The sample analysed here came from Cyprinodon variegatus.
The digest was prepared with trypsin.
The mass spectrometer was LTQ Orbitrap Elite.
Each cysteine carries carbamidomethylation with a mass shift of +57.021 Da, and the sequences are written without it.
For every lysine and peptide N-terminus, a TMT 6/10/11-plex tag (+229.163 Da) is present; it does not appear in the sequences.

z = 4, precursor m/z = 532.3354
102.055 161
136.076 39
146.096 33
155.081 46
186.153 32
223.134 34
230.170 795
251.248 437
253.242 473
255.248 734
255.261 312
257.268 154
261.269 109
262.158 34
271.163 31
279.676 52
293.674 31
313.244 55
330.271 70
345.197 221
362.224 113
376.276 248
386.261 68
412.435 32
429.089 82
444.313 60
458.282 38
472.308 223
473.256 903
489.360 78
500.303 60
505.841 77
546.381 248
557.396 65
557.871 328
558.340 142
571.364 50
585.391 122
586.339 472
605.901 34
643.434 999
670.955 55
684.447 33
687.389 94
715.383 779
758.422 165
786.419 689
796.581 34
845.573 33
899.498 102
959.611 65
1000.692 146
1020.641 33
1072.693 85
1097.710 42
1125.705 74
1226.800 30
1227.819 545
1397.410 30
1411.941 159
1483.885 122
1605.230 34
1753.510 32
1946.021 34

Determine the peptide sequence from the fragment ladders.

The neutral mass calculated from the precursor m/z 532.3354 and charge 4+ is 2125.312 Da.

y ladder, read from the C-terminal end, beginning with water plus a proton (19.018):
y1 376.276: +357.258 = K(+229.16)
y2 489.360: +113.084 = L/I
y3 546.381: +57.021 = G
y4 643.434: +97.053 = P
y5 1000.692: +357.258 = K(+229.16)
y7 1227.819: +227.127 = a gap that fits A + R, or L/I + N, or Q + V (order open)
y9 1411.941: +184.122 = a gap that fits A + L/I (order open)
Delta (MH+ - last y): 714.38 = residues not identified by this step

b ions: N-terminus first, starting mass one proton (1.007):
b1 345.197: +344.190 = D with the terminal +229.16
b2 473.256: +128.059 = Q
b3 586.339: +113.083 = L/I
b4 715.383: +129.044 = E
b5 786.419: +71.036 = A
b6 899.498: +113.079 = L/I
b ion 1483.885: +584.387 = residues not identified by this step

Combined: DQLEAL[227.127 Da]KPGLK. These steps give only the mass of each gap. Any L could be I.

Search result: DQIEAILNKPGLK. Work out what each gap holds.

The gap of 227.127 is LN, calculated 227.127.
Peptide mass: 2125.308 Da (calculated).

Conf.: 99%
Assigned peaks: 643.434 is y_4, 473.256 is b_2, 230.170 is intact tag, 715.383 is b_4, 786.419 is b_5, 1227.819 is y_7, 586.339 is b_3, 557.871 is y_6 2+, 376.276 is y_1, 546.381 is y_3, 472.308 is int(NK), 345.197 is b_1, 758.422 is a_5, 102.055 is imm. E, 1411.941 is y_9, 1000.692 is y_5, 558.340 is a_3, 585.391 is int(LNK), 1483.885 is b_9, 899.498 is b_6, 687.389 is a_4, 489.360 is y_2, 444.313 is int(NK-CO), 670.955 is y_8 2+, 155.081 is int(PG), 1097.710 is y_6-NH3, 605.901 is y_7-NH3 2+